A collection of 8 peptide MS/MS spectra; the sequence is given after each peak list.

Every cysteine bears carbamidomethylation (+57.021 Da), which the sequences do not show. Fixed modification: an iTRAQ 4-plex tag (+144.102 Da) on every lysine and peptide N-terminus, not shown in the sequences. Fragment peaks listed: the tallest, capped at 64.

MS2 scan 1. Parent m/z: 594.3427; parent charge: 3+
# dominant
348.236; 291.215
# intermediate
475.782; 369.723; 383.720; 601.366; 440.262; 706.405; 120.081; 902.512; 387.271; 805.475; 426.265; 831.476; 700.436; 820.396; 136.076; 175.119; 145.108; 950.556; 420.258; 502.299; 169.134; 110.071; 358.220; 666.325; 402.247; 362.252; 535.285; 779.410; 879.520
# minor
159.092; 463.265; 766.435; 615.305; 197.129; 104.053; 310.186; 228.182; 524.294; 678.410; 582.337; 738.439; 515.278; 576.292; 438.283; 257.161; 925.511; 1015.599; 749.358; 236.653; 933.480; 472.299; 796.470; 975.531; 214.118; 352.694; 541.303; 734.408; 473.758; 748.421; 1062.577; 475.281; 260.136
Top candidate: DKSFLAMVVDIVR
Estimated confidence: almost certain
Other contenders: none close
Modifications: only the fixed ones
Share of listed intensity explained: 40%
Precursor neutral mass: 1780.006 Da
What each peak is: 104.053 = Imm-M | 120.081 = Imm-F | 145.108 = cleaved tag | 175.119 = y(1) | 257.161 = y(2)-NH3 | 260.136 = b(1) | 310.186 = b(3) 2+ | 383.720 = b(4) 2+ | 387.271 = y(3) | 440.262 = b(5) 2+ | 475.782 = b(6) 2+ | 502.299 = y(4) | 541.303 = b(7) 2+ | 601.366 = y(5) | 700.436 = y(6) | 738.439 = a(4) | 748.421 = b(4)-H2O | 766.435 = b(4) | 831.476 = y(7) | 879.520 = b(5) | 902.512 = y(8) | 950.556 = b(6) | 1015.599 = y(9)

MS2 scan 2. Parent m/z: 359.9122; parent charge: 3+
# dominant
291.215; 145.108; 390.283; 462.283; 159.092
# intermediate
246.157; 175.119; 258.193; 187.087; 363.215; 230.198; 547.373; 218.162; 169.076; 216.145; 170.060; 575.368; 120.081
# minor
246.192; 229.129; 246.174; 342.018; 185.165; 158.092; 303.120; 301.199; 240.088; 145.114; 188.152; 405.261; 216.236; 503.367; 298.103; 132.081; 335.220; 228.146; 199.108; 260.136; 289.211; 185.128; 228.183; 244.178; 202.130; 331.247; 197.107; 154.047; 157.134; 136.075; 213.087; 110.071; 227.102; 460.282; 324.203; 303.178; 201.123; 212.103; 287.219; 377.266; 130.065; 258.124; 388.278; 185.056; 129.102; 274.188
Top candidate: LFGLLVK
Estimated confidence: almost certain
Other contenders: none close
Modifications: only the fixed ones
Share of listed intensity explained: 48%
Precursor neutral mass: 1076.715 Da
What each peak is: 120.081 = Imm-F | 145.108 = cleaved tag | 230.198 = a(1) | 258.193 = b(1) | 274.188 = y(1)-NH3 | 291.215 = y(1) | 377.266 = a(2) | 390.283 = y(2) | 405.261 = b(2) | 462.283 = b(3) | 503.367 = y(3) | 547.373 = a(4) | 575.368 = b(4)

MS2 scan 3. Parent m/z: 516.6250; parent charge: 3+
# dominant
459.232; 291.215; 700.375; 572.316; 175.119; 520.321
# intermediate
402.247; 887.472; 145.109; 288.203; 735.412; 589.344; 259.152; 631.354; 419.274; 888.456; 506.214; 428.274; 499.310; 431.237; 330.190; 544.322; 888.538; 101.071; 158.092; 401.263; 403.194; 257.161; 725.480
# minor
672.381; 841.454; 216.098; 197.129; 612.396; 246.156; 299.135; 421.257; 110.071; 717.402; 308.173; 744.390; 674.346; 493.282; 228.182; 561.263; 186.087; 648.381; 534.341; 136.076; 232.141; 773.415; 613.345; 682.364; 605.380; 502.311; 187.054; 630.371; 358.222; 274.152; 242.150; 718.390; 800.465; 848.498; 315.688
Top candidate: NAELQISQTQK
Estimated confidence: almost certain
Other contenders: none close
Modifications: only the fixed ones
Share of listed intensity explained: 61%
Precursor neutral mass: 1546.853 Da
What each peak is: 101.071 = Imm-Q | 145.109 = cleaved tag | 216.098 = int. SQ | 242.150 = int. LQ | 259.152 = b(1) | 291.215 = y(1) | 315.688 = y(4)-H2O 2+ | 330.190 = b(2) | 401.263 = y(2)-H2O | 402.247 = y(2)-NH3 | 419.274 = y(2) | 431.237 = a(3) | 459.232 = b(3) | 502.311 = y(3)-H2O | 520.321 = y(3) | 544.322 = a(4) | 572.316 = b(4) | 630.371 = y(4)-H2O | 631.354 = y(4)-NH3 | 648.381 = y(4) | 672.381 = a(5) | 682.364 = b(5)-H2O | 700.375 = b(5) | 717.402 = y(5)-H2O | 718.390 = y(5)-NH3 | 735.412 = y(5) | 848.498 = y(6)

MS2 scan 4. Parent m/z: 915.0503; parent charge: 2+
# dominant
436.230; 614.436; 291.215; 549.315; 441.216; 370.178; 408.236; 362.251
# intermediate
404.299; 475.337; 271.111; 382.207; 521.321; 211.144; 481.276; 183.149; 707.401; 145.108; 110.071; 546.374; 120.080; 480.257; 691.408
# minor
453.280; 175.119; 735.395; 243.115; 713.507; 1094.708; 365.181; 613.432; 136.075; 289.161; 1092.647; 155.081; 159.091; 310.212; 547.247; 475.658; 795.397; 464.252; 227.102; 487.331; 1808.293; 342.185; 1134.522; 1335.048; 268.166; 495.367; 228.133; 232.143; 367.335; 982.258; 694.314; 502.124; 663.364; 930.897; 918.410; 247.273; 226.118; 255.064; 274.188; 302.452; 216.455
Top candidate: SGFLWPGLNVPLIK
Estimated confidence: almost certain
Other contenders: none close
Modifications: only the fixed ones
Share of listed intensity explained: 58%
Precursor neutral mass: 1828.086 Da
What each peak is: 120.080 = Imm-F | 145.108 = cleaved tag | 155.081 = int. PG | 159.091 = Imm-W | 183.149 = int. PL-CO | 211.144 = int. PL | 228.133 = int. LN | 232.143 = b(1) | 268.166 = int. PGL | 274.188 = y(1)-NH3 | 289.161 = b(2) | 291.215 = y(1) | 310.212 = int. VPL | 382.207 = int. PGLN | 404.299 = y(2) | 408.236 = a(3) | 436.230 = b(3) | 481.276 = int. PGLNV | 521.321 = a(4) | 549.315 = b(4) | 614.436 = y(4) | 707.401 = a(5) | 713.507 = y(5) | 735.395 = b(5) | 1094.708 = y(9)

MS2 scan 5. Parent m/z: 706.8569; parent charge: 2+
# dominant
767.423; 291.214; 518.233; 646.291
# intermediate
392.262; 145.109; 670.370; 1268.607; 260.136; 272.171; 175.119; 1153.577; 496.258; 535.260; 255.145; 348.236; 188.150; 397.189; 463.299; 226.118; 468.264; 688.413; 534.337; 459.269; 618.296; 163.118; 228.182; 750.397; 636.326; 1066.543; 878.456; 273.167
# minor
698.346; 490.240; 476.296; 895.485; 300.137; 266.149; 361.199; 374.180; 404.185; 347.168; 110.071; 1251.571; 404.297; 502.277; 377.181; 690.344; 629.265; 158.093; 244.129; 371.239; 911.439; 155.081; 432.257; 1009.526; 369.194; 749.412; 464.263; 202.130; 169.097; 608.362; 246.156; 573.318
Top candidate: DSGNQPPAMVPR
Estimated confidence: almost certain
Other contenders: none close
Modifications: only the fixed ones
Share of listed intensity explained: 57%
Precursor neutral mass: 1411.699 Da
What each peak is: 145.109 = cleaved tag | 158.093 = y(1)-NH3 | 169.097 = int. PA | 175.119 = y(1) | 226.118 = int. QP | 255.145 = y(2)-NH3 | 260.136 = b(1) | 266.149 = int. PPA | 272.171 = y(2) | 300.137 = int. PAM | 347.168 = b(2) | 371.239 = y(3) | 397.189 = int. PPAM | 404.185 = b(3) | 490.240 = a(4) | 496.258 = int. PPAMV | 502.277 = y(4) | 518.233 = b(4) | 573.318 = y(5) | 618.296 = a(5) | 629.265 = b(5)-NH3 | 646.291 = b(5) | 670.370 = y(6) | 698.346 = precursor-NH3 2+ | 750.397 = y(7)-NH3 | 767.423 = y(7) | 878.456 = y(8)-NH3 | 895.485 = y(8) | 911.439 = b(8) | 1009.526 = y(9) | 1066.543 = y(10) | 1153.577 = y(11)

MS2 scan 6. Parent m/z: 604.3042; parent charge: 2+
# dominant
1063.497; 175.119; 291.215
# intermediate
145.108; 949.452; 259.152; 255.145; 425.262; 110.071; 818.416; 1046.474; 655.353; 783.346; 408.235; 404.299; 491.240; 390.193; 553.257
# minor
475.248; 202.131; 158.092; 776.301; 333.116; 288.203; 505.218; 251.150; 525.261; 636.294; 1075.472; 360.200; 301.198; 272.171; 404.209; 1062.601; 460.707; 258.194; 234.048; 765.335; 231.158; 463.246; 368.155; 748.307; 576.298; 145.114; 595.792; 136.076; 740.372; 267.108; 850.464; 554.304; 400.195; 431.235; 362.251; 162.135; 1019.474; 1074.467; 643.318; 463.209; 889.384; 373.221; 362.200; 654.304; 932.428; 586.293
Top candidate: NMYTEHLR
Estimated confidence: almost certain
Other contenders: none close
Modifications: only the fixed ones
Share of listed intensity explained: 50%
Precursor neutral mass: 1206.594 Da
What each peak is: 110.071 = Imm-H | 136.076 = Imm-Y | 145.108 = cleaved tag | 158.092 = y(1)-NH3 | 175.119 = y(1) | 231.158 = a(1) | 251.150 = int. HL | 259.152 = b(1) | 267.108 = int. EH | 288.203 = y(2) | 362.200 = a(2) | 368.155 = int. TEH | 390.193 = b(2) | 408.235 = y(3)-NH3 | 425.262 = y(3) | 460.707 = b(6) 2+ | 525.261 = a(3) | 553.257 = b(3) | 554.304 = y(4) | 595.792 = precursor-NH3 2+ | 636.294 = b(4)-H2O | 654.304 = b(4) | 655.353 = y(5) | 765.335 = b(5)-H2O | 783.346 = b(5) | 818.416 = y(6) | 932.428 = y(7)-NH3 | 949.452 = y(7)

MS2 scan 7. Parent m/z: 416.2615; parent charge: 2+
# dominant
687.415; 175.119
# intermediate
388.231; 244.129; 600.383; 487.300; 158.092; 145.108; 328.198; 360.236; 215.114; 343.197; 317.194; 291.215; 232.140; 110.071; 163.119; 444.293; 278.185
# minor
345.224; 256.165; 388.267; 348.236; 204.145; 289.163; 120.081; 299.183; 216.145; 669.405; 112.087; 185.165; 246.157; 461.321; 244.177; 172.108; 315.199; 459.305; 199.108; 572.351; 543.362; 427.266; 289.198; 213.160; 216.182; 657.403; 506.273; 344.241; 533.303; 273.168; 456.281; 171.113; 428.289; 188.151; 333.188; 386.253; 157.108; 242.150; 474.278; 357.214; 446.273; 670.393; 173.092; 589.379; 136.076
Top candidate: SGVVLGR
Estimated confidence: almost certain
Other contenders: none close
Modifications: only the fixed ones
Share of listed intensity explained: 50%
Precursor neutral mass: 830.508 Da
What each peak is: 112.087 = Imm-R-NH3 | 145.108 = cleaved tag | 157.108 = y(1)-H2O | 158.092 = y(1)-NH3 | 171.113 = int. LG | 175.119 = y(1) | 185.165 = int. VL-CO | 204.145 = a(1) | 213.160 = int. VL | 215.114 = y(2)-NH3 | 232.140 = b(1) | 256.165 = int. GVV | 289.163 = b(2) | 328.198 = y(3)-NH3 | 345.224 = y(3) | 360.236 = a(3) | 388.231 = b(3) | 427.266 = y(4)-NH3 | 444.293 = y(4) | 459.305 = a(4) | 487.300 = b(4) | 543.362 = y(5) | 600.383 = b(5) | 657.403 = b(6)

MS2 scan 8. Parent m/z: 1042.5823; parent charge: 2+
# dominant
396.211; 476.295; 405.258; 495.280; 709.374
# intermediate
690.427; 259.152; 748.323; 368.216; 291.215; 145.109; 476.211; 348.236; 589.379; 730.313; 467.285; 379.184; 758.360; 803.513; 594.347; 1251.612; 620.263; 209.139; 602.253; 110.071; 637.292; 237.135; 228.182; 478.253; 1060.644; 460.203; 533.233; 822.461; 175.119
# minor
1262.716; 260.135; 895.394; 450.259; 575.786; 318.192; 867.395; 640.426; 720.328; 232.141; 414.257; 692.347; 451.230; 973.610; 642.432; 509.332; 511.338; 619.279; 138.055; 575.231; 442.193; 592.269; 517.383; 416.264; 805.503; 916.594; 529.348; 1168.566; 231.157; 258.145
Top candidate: NHVVDISDSGLITIAGGK
Estimated confidence: almost certain
Other contenders: none close
Modifications: only the fixed ones
Share of listed intensity explained: 69%
Precursor neutral mass: 2083.150 Da
What each peak is: 110.071 = Imm-H | 145.109 = cleaved tag | 209.139 = int. HV-CO | 231.157 = a(1) | 237.135 = int. HV | 258.145 = int. SGL | 259.152 = b(1) | 291.215 = y(1) | 348.236 = y(2) | 368.216 = a(2) | 379.184 = b(2)-NH3 | 396.211 = b(2) | 405.258 = y(3) | 451.230 = int. HVVD | 467.285 = a(3) | 476.295 = y(4) | 478.253 = b(3)-NH3 | 495.280 = b(3) | 575.786 = b(10)-H2O 2+ | 589.379 = y(5) | 594.347 = b(4) | 690.427 = y(6) | 692.347 = b(5)-NH3 | 709.374 = b(5) | 803.513 = y(7) | 822.461 = b(6) | 916.594 = y(8) | 973.610 = y(9) | 1060.644 = y(10) | 1168.566 = b(10) | 1262.716 = y(12)

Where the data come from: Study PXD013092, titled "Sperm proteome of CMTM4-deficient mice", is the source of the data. Sample origin: Mus musculus. Sample details: material: sperm; itraq mix: Cmtm4 knockout and wild type. Enzymatic digestion was performed using trypsin. These spectra were measured on Q Exactive.